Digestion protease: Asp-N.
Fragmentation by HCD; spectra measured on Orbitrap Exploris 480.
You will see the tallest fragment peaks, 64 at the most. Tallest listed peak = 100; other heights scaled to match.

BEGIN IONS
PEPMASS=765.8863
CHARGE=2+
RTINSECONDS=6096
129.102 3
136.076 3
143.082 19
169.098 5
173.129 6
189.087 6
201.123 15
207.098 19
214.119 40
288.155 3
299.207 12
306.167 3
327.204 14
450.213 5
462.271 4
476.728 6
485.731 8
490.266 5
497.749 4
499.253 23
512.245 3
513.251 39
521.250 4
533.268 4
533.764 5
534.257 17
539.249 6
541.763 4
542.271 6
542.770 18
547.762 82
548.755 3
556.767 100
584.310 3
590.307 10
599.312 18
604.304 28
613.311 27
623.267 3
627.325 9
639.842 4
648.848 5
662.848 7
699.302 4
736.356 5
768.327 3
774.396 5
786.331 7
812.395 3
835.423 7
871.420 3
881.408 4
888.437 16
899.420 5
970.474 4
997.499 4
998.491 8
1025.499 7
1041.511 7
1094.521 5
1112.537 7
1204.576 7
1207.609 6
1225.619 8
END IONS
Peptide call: AAALYHFNHSLVTS
Est. probability: 0.99
Modified residues: none
Formula: C70H103N19O20
Precursor mass error: -3.0 ppm
Observed mass: 1529.758 Da
Stretches of unproven order: T13-S14
Explained peaks:
- y_2, 207.10
- y_3, 306.17
- y_9, 1041.51
- y_10, 1204.58
- b_2, 143.08
- b_3, 214.12
- b_4, 327.20
- b_5, 490.27
- b_6, 627.33
- b_7, 774.40
- b_8, 888.44
- b_9, 1025.50
- b_9^2, 513.25
- b_10, 1112.54
- b_10^2, 556.77
- b_11, 1225.62
- b_11^2, 613.31
- b_12^2, 662.85
- y_2-H2O, 189.09
- y_3-H2O, 288.16
- b_10-H2O, 1094.52
- b_10-H2O^2, 547.76
- b_11-H2O, 1207.61
- b_11-H2O^2, 604.30
- a_4, 299.21
- a_5, 462.27
- a_9, 997.50
- int(SL-CO), 173.13
- int(SL), 201.12
- imm Y, 136.08